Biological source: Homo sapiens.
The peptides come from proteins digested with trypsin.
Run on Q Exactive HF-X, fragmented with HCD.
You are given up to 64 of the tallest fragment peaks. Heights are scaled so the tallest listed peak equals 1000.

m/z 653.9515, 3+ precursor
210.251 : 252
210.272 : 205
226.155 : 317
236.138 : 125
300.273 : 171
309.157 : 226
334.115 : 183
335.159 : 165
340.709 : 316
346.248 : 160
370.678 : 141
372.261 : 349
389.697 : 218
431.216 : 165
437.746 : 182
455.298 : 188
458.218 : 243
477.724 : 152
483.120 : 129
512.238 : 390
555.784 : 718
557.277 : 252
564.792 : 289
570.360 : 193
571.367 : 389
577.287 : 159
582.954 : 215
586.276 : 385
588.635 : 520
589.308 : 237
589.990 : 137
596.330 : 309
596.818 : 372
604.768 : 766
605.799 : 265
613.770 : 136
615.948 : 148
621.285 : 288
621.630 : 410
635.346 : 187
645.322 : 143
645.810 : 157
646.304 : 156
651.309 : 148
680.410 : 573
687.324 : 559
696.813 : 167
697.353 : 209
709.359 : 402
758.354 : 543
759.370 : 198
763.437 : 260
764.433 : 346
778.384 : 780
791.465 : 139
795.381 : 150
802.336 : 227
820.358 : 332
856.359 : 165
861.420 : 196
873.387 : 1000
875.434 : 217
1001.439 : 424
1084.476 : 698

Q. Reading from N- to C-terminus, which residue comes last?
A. That is lysine (K).

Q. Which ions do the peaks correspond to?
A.
| m/z | ion |
|---|---|
| 372.261 | y3 +PKK |
| 778.384 | y7 |
| 389.697 | y7²⁺ |
| 458.218 | b3 +RWD |
| 586.276 | b4 +Q |
| 687.324 | b5 +T |
| 758.354 | b6 +A |
| 873.387 | b7 +D |
| 1001.439 | b8 +Q |
| 455.298 | y4-H3PO4 |
| 680.410 | y7-H3PO4 |
| 340.709 | y7-H3PO4²⁺ |
| 861.420 | y8-H3PO4 |
| 431.216 | y8-H3PO4²⁺ |
| 335.159 | b5-H2O²⁺ |
| 370.678 | b6-H2O²⁺ |
| 856.359 | b7-NH3 |
| 1084.476 | b9-H3PO4 |
| 621.285 | precursor-H3PO4³⁺ |

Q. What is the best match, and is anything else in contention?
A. RWDQTADQT[Phospho]PGAT[Phospho]PKK, probability 99%

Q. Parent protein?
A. Splicing factor 3B subunit 1 (SF3B1, O75533), residues 199 to 214.

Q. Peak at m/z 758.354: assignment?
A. Ion b6 is the peak at m/z 758.354: the first 6 residues (RWDQTA), charge 1+.

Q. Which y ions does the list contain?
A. y3 and y7.

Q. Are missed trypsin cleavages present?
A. Uncut after R1 and K15; total 2.